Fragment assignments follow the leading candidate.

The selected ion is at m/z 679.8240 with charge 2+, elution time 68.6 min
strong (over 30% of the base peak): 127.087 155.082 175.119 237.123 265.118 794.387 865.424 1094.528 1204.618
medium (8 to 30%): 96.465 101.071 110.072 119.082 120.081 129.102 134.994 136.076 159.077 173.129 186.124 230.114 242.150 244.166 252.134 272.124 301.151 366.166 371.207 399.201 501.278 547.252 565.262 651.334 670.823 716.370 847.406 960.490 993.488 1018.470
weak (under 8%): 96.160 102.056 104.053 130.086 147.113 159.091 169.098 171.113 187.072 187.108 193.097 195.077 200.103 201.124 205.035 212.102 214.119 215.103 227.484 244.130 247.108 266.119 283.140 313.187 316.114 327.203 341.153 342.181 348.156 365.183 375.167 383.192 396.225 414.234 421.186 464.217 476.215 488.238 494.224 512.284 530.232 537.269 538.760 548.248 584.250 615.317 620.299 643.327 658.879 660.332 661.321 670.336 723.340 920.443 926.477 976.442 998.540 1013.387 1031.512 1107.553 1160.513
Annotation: 175.12 [y1 +R], 421.19 [y3 +MD], 584.25 [y4 +Y], 341.15 [y5(2+) +P], 794.39 [y6 +L], 865.42 [y7 +A], 993.49 [y8 +Q], 1094.53 [y9 +T], 265.12 [b2 +TY], 366.17 [b3 +T], 494.22 [b4 +Q], 565.26 [b5 +A], 847.41 [y7-H2O], 488.24 [y8-H2O(2+)], 538.76 [y9-H2O(2+)], 620.30 [y10-H2O(2+)], 247.11 [b2-H2O], 348.16 [b3-H2O], 476.22 [b4-H2O], 547.25 [b5-H2O], 660.33 [b6-H2O], 661.32 [b6-NH3], 237.12 [a2], 537.27 [a5], 670.82 [parent-H2O(2+)], 200.10 [internal-QA], 212.10 [internal-TQ-H2O], 230.11 [internal-TQ], 283.14 [internal-TQA-H2O], 301.15 [internal-TQA], 313.19 [internal-QAL], 414.23 [internal-TQAL], 464.22 [internal-YTQA], 101.07 [Imm-Q], 104.05 [Imm-M], 136.08 [Imm-Y]
Sequence: TYTQALPYMDR (confidence 0.99)
Mods: none; Chemical formula: C60H91N15O19S; Share of listed intensity explained: 54%; Backbone bonds with an ion: 8 of 10; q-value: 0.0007; Observed mass: 1357.633 Da; Residues the ladder does not order: T1-Y2, M9-D10

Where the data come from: The study's record names Caenorhabditis briggsae and Pristionchus pacificus. The protein sample was treated with trypsin for digestion. Spectra were recorded on Q Exactive Plus using HCD fragmentation.